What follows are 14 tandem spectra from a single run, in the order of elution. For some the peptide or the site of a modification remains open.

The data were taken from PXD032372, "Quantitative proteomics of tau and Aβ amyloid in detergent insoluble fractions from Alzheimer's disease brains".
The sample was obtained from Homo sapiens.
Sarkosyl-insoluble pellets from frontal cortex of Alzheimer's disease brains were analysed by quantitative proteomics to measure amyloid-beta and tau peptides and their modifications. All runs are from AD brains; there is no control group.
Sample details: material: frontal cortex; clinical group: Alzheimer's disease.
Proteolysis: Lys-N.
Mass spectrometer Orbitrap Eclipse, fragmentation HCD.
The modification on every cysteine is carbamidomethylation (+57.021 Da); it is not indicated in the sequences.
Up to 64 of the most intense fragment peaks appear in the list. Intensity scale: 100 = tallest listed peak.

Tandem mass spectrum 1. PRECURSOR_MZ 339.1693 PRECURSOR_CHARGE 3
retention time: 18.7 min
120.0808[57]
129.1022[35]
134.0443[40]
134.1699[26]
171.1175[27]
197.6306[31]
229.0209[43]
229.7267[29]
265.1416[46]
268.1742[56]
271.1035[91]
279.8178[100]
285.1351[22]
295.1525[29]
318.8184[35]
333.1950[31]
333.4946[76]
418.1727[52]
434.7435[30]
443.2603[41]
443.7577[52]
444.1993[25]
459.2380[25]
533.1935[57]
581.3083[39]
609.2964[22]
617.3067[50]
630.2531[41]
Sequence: KRTPDFHD
Certainty: high, 99%
Close rivals: none found
Mods: none
Elemental formula: C44H66N14O14
Source protein: Cytochrome c oxidase subunit 7B, mitochondrial (COX7B, P24311)
Order taken from the database: R2-T3
Assigned peaks: 120.0808 is imm. F; 134.0443 is y1; 268.1742 is b2-NH3; 271.1035 is y2; 285.1351 is internal-FH; 333.4946 is p-NH3+++; 418.1727 is y3; 444.1993 is y7++; 533.1935 is y4; 581.3083 is b5-NH3; 630.2531 is y5

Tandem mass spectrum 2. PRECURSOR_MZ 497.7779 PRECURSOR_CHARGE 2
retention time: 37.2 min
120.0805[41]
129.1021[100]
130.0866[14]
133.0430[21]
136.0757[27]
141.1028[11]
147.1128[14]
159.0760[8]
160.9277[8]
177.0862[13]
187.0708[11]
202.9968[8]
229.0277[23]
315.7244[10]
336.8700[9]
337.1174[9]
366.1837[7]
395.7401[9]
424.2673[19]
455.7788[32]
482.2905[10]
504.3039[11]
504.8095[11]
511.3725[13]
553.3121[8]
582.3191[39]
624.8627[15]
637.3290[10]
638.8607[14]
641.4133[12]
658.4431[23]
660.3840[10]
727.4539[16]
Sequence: KRLLFCTG
Certainty: medium, 80%
Close rivals: none found
Assigned peaks: 120.0805 is imm. F; 133.0430 is imm. C(cam); 159.0760 is y2-H2O; 177.0862 is y2; 337.1174 is y3; 511.3725 is b4; 641.4133 is b5-NH3; 658.4431 is b5

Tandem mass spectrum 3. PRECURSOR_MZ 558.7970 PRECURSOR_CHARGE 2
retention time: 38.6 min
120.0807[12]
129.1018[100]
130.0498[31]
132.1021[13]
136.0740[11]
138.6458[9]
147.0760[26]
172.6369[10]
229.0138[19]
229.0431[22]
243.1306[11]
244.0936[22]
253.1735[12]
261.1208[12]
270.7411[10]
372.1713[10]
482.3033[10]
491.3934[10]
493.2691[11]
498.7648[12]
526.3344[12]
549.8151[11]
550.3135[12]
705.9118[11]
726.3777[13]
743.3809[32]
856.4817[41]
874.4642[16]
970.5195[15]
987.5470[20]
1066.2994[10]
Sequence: KVANLCGINQ
Certainty: fairly high, 90%
Close rivals: none found
Mods: only the fixed ones
Elemental formula: C46H81N15O15S
Order taken from the database: K1-L5, C6-G7
Assigned peaks: 130.0498 is y1-NH3; 147.0760 is y1; 244.0936 is y2-NH3; 261.1208 is y2; 526.3344 is b5; 743.3809 is b7; 856.4817 is b8; 970.5195 is b9

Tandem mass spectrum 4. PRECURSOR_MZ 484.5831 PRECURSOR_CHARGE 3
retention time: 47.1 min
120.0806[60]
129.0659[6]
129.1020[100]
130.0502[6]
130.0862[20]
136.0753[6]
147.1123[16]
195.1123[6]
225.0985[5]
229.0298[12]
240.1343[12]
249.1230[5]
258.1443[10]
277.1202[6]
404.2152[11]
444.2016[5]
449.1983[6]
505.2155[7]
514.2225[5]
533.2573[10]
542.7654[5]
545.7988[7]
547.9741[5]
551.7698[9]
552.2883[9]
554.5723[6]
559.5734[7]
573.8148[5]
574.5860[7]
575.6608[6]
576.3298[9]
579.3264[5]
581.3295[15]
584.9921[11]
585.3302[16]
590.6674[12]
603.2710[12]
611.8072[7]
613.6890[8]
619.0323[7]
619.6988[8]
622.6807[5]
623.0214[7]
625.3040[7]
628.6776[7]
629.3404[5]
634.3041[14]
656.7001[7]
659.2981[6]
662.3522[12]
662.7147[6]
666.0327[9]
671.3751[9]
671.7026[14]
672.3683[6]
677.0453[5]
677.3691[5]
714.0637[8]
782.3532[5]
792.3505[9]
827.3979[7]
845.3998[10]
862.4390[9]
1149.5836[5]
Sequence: KGSEQESVKEFLA
Certainty: medium, 80%
Close rivals: none found
Assigned peaks: 120.0806 is imm. F; 542.7654 is b10-H2O++; 551.7698 is b10++; 625.3040 is b11++; 659.2981 is b6; 827.3979 is b8-H2O; 845.3998 is b8

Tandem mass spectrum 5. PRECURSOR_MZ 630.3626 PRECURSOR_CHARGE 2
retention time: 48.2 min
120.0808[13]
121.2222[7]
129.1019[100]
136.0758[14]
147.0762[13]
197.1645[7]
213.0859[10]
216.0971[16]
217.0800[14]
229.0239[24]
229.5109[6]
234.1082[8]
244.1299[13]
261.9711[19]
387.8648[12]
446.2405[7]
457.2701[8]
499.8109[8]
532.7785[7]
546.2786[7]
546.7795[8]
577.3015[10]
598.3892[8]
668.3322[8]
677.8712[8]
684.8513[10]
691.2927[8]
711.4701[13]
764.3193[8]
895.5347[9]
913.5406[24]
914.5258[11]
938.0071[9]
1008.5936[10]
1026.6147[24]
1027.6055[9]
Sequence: KKIEVLDSLQS
Certainty: fairly high, 90%
Close rivals: none found
Mods: none
Elemental formula: C55H98N14O19
Source protein: Mitofusin-2 (MFN2, O95140)
Order taken from the database: K1-V5, D7-S8, Q10-S11
Assigned peaks: 216.0971 is y2-H2O; 217.0800 is y2-NH3; 234.1082 is y2; 457.2701 is b8++; 598.3892 is b5; 711.4701 is b6; 913.5406 is b8; 1008.5936 is b9-H2O; 1026.6147 is b9

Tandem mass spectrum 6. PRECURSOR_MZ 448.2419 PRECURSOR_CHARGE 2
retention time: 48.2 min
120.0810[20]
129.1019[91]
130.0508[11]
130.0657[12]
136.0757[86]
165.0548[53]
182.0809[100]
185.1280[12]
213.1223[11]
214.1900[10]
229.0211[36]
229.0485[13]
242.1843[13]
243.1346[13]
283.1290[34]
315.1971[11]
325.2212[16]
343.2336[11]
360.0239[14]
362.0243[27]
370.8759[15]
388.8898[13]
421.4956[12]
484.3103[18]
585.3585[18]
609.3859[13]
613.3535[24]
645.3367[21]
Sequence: KIELETY
Certainty: medium, 80%
Close rivals: none found
Assigned peaks: 136.0757 is imm. Y; 182.0809 is y1; 214.1900 is a2; 242.1843 is b2; 243.1346 is internal-IE; 283.1290 is y2; 343.2336 is a3; 484.3103 is b4; 585.3585 is a5; 613.3535 is b5

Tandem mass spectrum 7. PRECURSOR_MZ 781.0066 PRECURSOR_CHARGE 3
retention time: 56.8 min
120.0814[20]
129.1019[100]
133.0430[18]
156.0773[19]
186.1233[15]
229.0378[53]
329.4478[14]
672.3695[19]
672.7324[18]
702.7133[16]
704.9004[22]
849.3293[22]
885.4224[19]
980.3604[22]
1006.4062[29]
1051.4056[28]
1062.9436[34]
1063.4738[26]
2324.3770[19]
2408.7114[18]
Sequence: KGDCVECMACSDNTVRAGLTP
Certainty: fairly high, 90%
Close rivals: none found
Mods: only the fixed ones
Elemental formula: C91H153N29O35S4
Source protein: Mannose-6-phosphate isomerase (MPI, P34949)
Order taken from the database: K1-G2, D3-C7, C10-G18, T20-P21
Assigned peaks: 133.0430 is imm. C(cam); 186.1233 is b2; 849.3293 is b7; 980.3604 is b8; 1006.4062 is b18++; 1051.4056 is b9; 1062.9436 is b19++

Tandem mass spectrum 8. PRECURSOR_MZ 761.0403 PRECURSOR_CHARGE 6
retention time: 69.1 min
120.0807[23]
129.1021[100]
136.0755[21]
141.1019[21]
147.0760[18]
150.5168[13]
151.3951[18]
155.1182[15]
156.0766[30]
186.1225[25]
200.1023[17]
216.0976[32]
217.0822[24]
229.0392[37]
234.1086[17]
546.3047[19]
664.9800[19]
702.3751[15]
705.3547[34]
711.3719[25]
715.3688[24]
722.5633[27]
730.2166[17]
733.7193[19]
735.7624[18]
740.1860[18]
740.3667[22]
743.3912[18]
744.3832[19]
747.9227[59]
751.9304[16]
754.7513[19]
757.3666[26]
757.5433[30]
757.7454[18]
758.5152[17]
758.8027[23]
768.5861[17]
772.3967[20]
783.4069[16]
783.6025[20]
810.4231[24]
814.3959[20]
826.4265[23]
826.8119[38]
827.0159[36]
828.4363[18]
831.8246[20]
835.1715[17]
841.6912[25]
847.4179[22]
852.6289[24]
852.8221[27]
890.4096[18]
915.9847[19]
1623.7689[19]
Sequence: none found

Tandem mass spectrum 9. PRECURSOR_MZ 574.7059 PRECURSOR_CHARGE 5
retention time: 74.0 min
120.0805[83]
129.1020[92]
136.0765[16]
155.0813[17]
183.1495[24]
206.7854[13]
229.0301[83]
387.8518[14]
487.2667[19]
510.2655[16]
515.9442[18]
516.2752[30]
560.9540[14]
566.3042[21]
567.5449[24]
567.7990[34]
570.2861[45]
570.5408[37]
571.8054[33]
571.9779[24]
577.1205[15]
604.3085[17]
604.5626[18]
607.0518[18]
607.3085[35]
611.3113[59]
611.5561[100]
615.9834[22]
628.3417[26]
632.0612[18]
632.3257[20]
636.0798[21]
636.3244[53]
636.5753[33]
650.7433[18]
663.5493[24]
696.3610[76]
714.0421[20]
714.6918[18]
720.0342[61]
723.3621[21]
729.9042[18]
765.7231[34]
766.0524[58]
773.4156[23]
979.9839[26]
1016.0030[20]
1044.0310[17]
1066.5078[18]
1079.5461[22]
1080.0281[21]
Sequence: none found

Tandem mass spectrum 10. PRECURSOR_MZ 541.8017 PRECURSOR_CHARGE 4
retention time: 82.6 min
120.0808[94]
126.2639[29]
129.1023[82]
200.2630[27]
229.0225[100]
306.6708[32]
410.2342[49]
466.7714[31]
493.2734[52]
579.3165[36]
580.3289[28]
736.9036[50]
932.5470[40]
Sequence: VRAGAVGAHLPASGLDIFGDLK
Certainty: low, 60%
Close rivals: none found
Assigned peaks: 120.0808 is b2-NH3++; 129.1023 is y1-H2O; 410.2342 is b9++; 466.7714 is b10++; 579.3165 is y5; 736.9036 is b16++; 932.5470 is b10

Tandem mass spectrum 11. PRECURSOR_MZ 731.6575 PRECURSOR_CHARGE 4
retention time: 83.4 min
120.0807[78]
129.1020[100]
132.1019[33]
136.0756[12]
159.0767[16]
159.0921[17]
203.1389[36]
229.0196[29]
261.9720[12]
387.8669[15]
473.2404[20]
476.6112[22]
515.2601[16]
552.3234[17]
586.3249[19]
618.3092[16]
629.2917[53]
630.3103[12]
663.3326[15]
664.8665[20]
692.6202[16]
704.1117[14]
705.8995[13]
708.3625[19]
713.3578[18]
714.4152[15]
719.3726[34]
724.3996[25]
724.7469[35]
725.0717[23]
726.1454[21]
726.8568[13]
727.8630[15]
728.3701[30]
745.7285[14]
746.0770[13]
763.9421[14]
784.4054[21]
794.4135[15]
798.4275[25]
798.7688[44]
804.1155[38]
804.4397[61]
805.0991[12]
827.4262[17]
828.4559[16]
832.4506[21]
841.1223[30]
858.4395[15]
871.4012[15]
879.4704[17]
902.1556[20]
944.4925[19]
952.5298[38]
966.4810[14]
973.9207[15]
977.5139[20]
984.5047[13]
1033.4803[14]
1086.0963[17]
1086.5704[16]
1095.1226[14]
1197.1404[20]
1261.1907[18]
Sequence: KKLETLSLNNNHLRELPSTFGQLSAL
Certainty: fairly high, 90%
Close rivals: none found
Mods: none
Elemental formula: C129H215N37O40
Source protein: Leucine-rich repeat-containing protein 57 (LRRC57, Q8N9N7)
Order taken from the database: L3-L16, P17-T19, F20-G21, L23-S24
Assigned peaks: 120.0807 is imm. F; 129.1020 is b2++; 132.1019 is y1; 203.1389 is y2; 798.4275 is b21+++; 798.7688 is b21+++ 13C; 841.1223 is b22+++; 952.5298 is b16++; 1086.0963 is b19-H2O++; 1095.1226 is b19++; 1197.1404 is b21++; 1261.1907 is b22++

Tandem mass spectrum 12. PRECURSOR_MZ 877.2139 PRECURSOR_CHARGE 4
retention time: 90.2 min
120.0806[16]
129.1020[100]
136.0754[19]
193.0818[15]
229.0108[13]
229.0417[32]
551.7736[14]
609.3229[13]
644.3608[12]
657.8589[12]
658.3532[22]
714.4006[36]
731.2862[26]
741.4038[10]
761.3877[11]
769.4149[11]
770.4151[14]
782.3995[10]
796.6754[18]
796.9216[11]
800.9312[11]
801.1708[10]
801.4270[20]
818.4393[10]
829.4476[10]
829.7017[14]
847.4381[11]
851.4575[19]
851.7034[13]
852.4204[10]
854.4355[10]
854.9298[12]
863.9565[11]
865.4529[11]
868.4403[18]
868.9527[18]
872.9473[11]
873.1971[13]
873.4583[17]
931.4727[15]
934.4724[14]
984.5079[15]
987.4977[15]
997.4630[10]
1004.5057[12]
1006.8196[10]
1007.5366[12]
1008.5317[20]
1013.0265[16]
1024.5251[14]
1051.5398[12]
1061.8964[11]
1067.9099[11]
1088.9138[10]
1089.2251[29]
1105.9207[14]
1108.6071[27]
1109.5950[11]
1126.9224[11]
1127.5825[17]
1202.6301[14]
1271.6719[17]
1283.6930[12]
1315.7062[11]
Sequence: KLLEGEETRFSTFAGSITGPLYTHRPPITISS
Certainty: low, 60%
Close rivals: none found
Assigned peaks: 120.0806 is imm. F; 136.0754 is imm. Y; 193.0818 is y2; 714.4006 is y7; 741.4038 is y13++; 761.3877 is b13-NH3++; 782.3995 is b7-NH3; 868.4403 is b16-H2O++; 872.9473 is p-NH3++++; 873.1971 is p-NH3++++ 13C; 931.4727 is b25+++; 984.5079 is b18++; 1004.5057 is b19-NH3++; 1013.0265 is b19++; 1108.6071 is y10; 1271.6719 is y11

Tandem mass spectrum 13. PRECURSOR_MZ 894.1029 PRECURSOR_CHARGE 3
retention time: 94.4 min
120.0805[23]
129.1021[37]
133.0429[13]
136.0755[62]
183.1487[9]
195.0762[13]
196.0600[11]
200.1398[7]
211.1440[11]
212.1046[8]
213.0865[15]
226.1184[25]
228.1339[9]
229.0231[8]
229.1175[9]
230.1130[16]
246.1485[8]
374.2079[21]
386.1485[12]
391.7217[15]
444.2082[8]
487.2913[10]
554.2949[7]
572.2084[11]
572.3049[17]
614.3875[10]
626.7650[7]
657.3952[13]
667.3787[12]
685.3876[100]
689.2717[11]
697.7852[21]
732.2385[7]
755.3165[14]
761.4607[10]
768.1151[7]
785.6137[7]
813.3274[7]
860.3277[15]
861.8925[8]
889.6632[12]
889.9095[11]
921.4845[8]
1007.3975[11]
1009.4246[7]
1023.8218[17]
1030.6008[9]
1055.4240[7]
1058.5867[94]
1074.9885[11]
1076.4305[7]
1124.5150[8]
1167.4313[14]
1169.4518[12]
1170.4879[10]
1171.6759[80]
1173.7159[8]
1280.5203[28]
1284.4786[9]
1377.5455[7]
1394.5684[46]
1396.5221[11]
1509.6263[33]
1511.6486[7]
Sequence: KAGDTVIPLYIPQCGECKFCLNP
Certainty: fairly high, 90%
Close rivals: none found
Mods: only the fixed ones
Elemental formula: C118H186N30O35S3
Source protein: Alcohol dehydrogenase class-3 (ADH5, P11766)
Order taken from the database: K1-A2, G3-V6, L9-Y10, P12-L21, N22-P23
Assigned peaks: 120.0805 is b3-H2O++; 133.0429 is imm. C(cam); 136.0755 is imm. Y; 183.1487 is internal-IP-CO; 200.1398 is b2; 211.1440 is internal-IP; 212.1046 is y2-H2O; 213.0865 is y2-NH3; 226.1184 is internal-PQ; 228.1339 is internal-LN; 230.1130 is y2; 374.2079 is internal-PLY; 386.1485 is internal-PQC; 391.7217 is b8++; 487.2913 is internal-IPLY; 554.2949 is b6-H2O; 572.2084 is internal-PQCGE; 572.3049 is b6; 657.3952 is a7; 667.3787 is b7-H2O; 685.3876 is b7; 697.7852 is y11-H2O++; 732.2385 is internal-PQCGEC; 755.3165 is y12++; 1058.5867 is b10; 1171.6759 is b11; 1394.5684 is y11-H2O; 1509.6263 is y12

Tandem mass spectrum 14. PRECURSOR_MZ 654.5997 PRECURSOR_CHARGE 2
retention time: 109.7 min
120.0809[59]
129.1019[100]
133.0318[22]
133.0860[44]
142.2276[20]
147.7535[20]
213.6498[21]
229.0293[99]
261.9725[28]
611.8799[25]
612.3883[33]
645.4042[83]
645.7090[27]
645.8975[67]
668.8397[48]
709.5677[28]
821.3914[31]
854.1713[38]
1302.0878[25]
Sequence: not identified